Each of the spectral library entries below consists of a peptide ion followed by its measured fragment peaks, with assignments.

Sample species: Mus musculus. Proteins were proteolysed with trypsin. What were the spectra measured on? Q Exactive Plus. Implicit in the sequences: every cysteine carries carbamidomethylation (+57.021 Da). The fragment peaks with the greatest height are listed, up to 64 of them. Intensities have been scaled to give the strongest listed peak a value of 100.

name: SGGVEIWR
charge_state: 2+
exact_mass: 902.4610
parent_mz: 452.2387
peakList:
  - [70.066, 73]
  - [72.081, 44, "Imm-V"]
  - [74.061, 3]
  - [84.045, 11, "Imm-E-H2O"]
  - [84.081, 24]
  - [86.097, 100, "Imm-L/I"]
  - [87.056, 11]
  - [88.040, 7]
  - [101.071, 5]
  - [102.055, 9, "Imm-E"]
  - [104.053, 10]
  - [110.071, 13]
  - [115.050, 5]
  - [117.066, 6, "a2"]
  - [120.081, 14]
  - [129.065, 4]
  - [129.102, 44]
  - [130.086, 14]
  - [136.075, 47]
  - [141.102, 6]
  - [143.081, 6]
  - [143.117, 5]
  - [145.060, 9, "b2"]
  - [147.112, 21]
  - [157.061, 8]
  - [157.097, 4]
  - [158.092, 5, "y1-NH3"]
  - [159.091, 9, "Imm-W"]
  - [169.097, 5]
  - [173.128, 31]
  - [175.119, 25, "y1"]
  - [185.055, 4]
  - [196.144, 9]
  - [197.128, 9]
  - [201.123, 9]
  - [202.082, 23, "b3"]
  - [212.102, 10]
  - [215.137, 3]
  - [224.139, 8]
  - [230.076, 5]
  - [233.127, 6]
  - [258.143, 9]
  - [260.197, 5]
  - [273.155, 7]
  - [288.203, 5]
  - [294.181, 5]
  - [344.166, 5, "y2-NH3"]
  - [361.198, 4, "y2"]
  - [362.210, 7]
  - [370.724, 27]
  - [416.258, 6]
  - [474.280, 11, "y3"]
  - [529.347, 13]
  - [560.345, 4]
  - [573.308, 5]
  - [574.315, 6]
  - [603.324, 21, "y4"]
  - [611.314, 7]
  - [643.387, 27]
  - [702.376, 12]
  - [703.390, 4]
  - [740.439, 15]
  - [759.413, 7, "y6"]
  - [790.405, 5]
Match probability: 99%

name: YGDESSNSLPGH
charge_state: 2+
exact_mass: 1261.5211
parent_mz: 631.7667
peakList:
  - [91.055, 2]
  - [97.483, 6]
  - [101.071, 7]
  - [102.055, 3, "Imm-E"]
  - [104.053, 7]
  - [110.071, 22, "Imm-H"]
  - [119.049, 2]
  - [120.080, 2]
  - [129.066, 2]
  - [129.102, 13]
  - [130.086, 2]
  - [136.076, 71, "Imm-Y"]
  - [141.066, 2]
  - [147.112, 8]
  - [148.075, 6]
  - [156.076, 38, "y1"]
  - [157.132, 2]
  - [159.076, 3]
  - [173.055, 3, "GD internal"]
  - [173.093, 2]
  - [173.128, 7]
  - [175.119, 16]
  - [193.097, 6, "a2"]
  - [197.128, 2]
  - [199.071, 2, "ES-H2O internal"]
  - [204.080, 3]
  - [209.103, 3]
  - [213.099, 11, "y2"]
  - [216.097, 2]
  - [217.082, 6, "ES internal"]
  - [221.092, 9, "b2"]
  - [223.154, 6]
  - [245.077, 9, "DE internal"]
  - [251.149, 7]
  - [260.197, 2]
  - [292.140, 3, "y3-H2O"]
  - [302.099, 2, "GDE internal"]
  - [310.150, 100, "y3"]
  - [336.118, 17, "b3"]
  - [341.218, 3]
  - [399.206, 2]
  - [416.215, 8]
  - [417.217, 15]
  - [423.235, 8, "y4"]
  - [437.165, 3]
  - [502.793, 2]
  - [510.264, 6, "y5"]
  - [517.308, 7]
  - [555.795, 2]
  - [580.321, 8]
  - [613.357, 2]
  - [622.831, 6]
  - [646.354, 3]
  - [665.315, 2]
  - [683.347, 6]
  - [711.339, 7, "y7"]
  - [777.391, 3]
  - [788.401, 3]
  - [798.368, 3, "y8"]
  - [892.407, 2]
  - [927.419, 2, "y9"]
  - [963.450, 3]
  - [1013.492, 7]
  - [1099.470, 3, "y11"]
Match probability: 99%

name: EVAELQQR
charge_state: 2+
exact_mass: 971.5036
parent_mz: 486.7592
peakList:
  - [70.066, 100]
  - [72.081, 39, "Imm-V"]
  - [84.045, 14, "Imm-E-H2O"]
  - [84.081, 30]
  - [86.097, 44, "Imm-L/I"]
  - [88.040, 5]
  - [101.071, 10, "Imm-Q"]
  - [102.055, 21, "a1"]
  - [105.066, 10]
  - [110.071, 11]
  - [112.087, 5, "Imm-R-NH3"]
  - [120.081, 48]
  - [129.065, 5]
  - [129.102, 27]
  - [130.086, 11]
  - [136.075, 10]
  - [141.102, 15]
  - [147.112, 16]
  - [157.097, 6]
  - [158.092, 6, "y1-NH3"]
  - [169.097, 20]
  - [169.133, 16]
  - [173.092, 7]
  - [175.119, 43, "y1"]
  - [177.102, 8]
  - [183.112, 25]
  - [185.092, 6]
  - [187.107, 6]
  - [197.128, 15]
  - [199.107, 7]
  - [201.086, 22]
  - [201.123, 54, "a2"]
  - [204.134, 5]
  - [205.097, 14]
  - [211.107, 9, "b2-H2O"]
  - [216.097, 17]
  - [216.133, 8]
  - [229.116, 12, "b2"]
  - [232.138, 3]
  - [242.149, 3]
  - [268.165, 7]
  - [282.144, 11, "b3-H2O"]
  - [286.150, 18, "y2-NH3"]
  - [303.178, 15, "y2"]
  - [363.179, 7]
  - [409.881, 7]
  - [410.214, 5]
  - [431.235, 20, "y3"]
  - [451.232, 11]
  - [464.763, 15]
  - [469.245, 8]
  - [470.224, 9]
  - [539.293, 5]
  - [544.318, 38, "y4"]
  - [545.315, 6]
  - [565.792, 18]
  - [592.258, 10]
  - [618.266, 5]
  - [657.347, 8]
  - [673.362, 19, "y5"]
  - [705.340, 14]
  - [744.398, 44, "y6"]
  - [756.415, 8]
  - [804.401, 7]
Match probability: 95%

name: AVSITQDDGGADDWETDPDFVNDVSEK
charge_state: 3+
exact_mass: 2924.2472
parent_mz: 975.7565
peakList:
  - [213.086, 21, "DP internal"]
  - [217.081, 4, "TD internal"]
  - [230.076, 3, "ND internal"]
  - [230.112, 6, "TQ internal"]
  - [240.133, 18, "b3-H2O"]
  - [258.144, 17, "b3"]
  - [276.154, 3, "y2"]
  - [299.101, 4]
  - [302.112, 4, "DW internal"]
  - [302.170, 4, "SIT internal"]
  - [310.102, 3]
  - [316.127, 7, "WE internal"]
  - [325.223, 6]
  - [328.113, 9, "DPD internal"]
  - [329.144, 5, "VND internal"]
  - [343.233, 4, "a4"]
  - [345.140, 4, "TQD internal"]
  - [353.217, 14, "b4-H2O"]
  - [360.155, 13, "PDF internal"]
  - [363.186, 29, "y3"]
  - [371.228, 5, "b4"]
  - [398.128, 3]
  - [416.140, 5, "QDDG internal"]
  - [431.228, 4]
  - [454.266, 5, "b5-H2O"]
  - [459.222, 4, "PDFV internal"]
  - [460.167, 7, "TQDD internal"]
  - [462.254, 15, "y4"]
  - [472.276, 7, "b5"]
  - [531.167, 4]
  - [545.252, 3]
  - [573.261, 4, "PDFVN internal"]
  - [575.273, 38, "y10++"]
  - [577.283, 11, "y5"]
  - [582.321, 3, "b6-H2O"]
  - [600.334, 4, "b6"]
  - [646.193, 3]
  - [675.293, 3]
  - [688.292, 13, "PDFVND internal"]
  - [691.324, 36, "y6"]
  - [715.362, 4, "b7"]
  - [770.334, 3]
  - [774.250, 4]
  - [787.362, 4]
  - [790.391, 26, "y7"]
  - [830.388, 5, "b8"]
  - [875.286, 7]
  - [876.302, 3]
  - [937.460, 29, "y8"]
  - [961.326, 4]
  - [1003.429, 4]
  - [1015.456, 3]
  - [1052.485, 17, "y9"]
  - [1075.413, 4]
  - [1130.493, 4, "b12"]
  - [1131.512, 6]
  - [1132.522, 6, "y10-NH3"]
  - [1149.539, 100, "y10"]
  - [1227.506, 5]
  - [1245.518, 19, "b13"]
  - [1264.567, 20, "y11"]
  - [1365.617, 24, "y12"]
  - [1476.645, 4, "y13-H2O"]
  - [1494.660, 6, "y13"]
Match probability: 99%

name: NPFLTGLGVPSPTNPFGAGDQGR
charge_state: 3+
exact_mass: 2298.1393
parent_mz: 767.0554
peakList:
  - [167.081, 4, "PS-H2O internal"]
  - [171.113, 7, "GL internal"]
  - [181.097, 4, "PT-H2O internal"]
  - [185.092, 10, "PS internal"]
  - [195.076, 4, "b2-NH3"]
  - [199.107, 4, "PT internal"]
  - [199.180, 3]
  - [212.102, 11, "b2"]
  - [217.133, 11, "PF-CO internal"]
  - [245.129, 9, "PF internal"]
  - [295.140, 13, "PTN-H2O internal"]
  - [313.151, 14, "PTN internal"]
  - [342.145, 4, "b3-NH3"]
  - [358.210, 3, "PFL internal"]
  - [359.171, 21, "b3"]
  - [360.200, 29, "y3"]
  - [365.178, 7]
  - [373.189, 3, "PFGA internal"]
  - [389.183, 4]
  - [452.717, 15, "y9++"]
  - [469.192, 3]
  - [472.254, 7, "b4"]
  - [479.228, 3]
  - [497.237, 7, "PSPTN internal"]
  - [532.245, 18, "y5"]
  - [573.304, 3, "b5"]
  - [595.288, 3]
  - [603.284, 12, "y6"]
  - [608.788, 9, "y12++"]
  - [613.301, 4, "b6-NH3"]
  - [630.325, 3, "b6"]
  - [660.304, 48, "y7"]
  - [691.832, 4, "y14-H2O++"]
  - [692.317, 4, "y14-NH3++"]
  - [700.833, 8, "y14++"]
  - [715.413, 8, "a7"]
  - [720.746, 7]
  - [743.406, 10, "b7"]
  - [757.912, 11]
  - [782.422, 8, "b8-H2O"]
  - [783.406, 3, "b8-NH3"]
  - [800.429, 28, "b8"]
  - [807.367, 23, "y8"]
  - [817.449, 4]
  - [828.500, 7]
  - [881.487, 12, "b9-H2O"]
  - [882.479, 4, "b9-NH3"]
  - [887.414, 3]
  - [899.496, 19, "b9"]
  - [904.425, 100, "y9"]
  - [913.497, 7]
  - [977.492, 16]
  - [978.484, 3]
  - [995.500, 3]
  - [1018.470, 19, "y10"]
  - [1119.510, 8, "y11"]
  - [1129.500, 4]
  - [1162.631, 3, "b12-H2O"]
  - [1216.574, 10, "y12"]
  - [1275.732, 3]
  - [1303.604, 3, "y13"]
  - [1382.653, 4, "y14-H2O"]
  - [1383.637, 4, "y14-NH3"]
  - [1400.664, 8, "y14"]
Match probability: 99%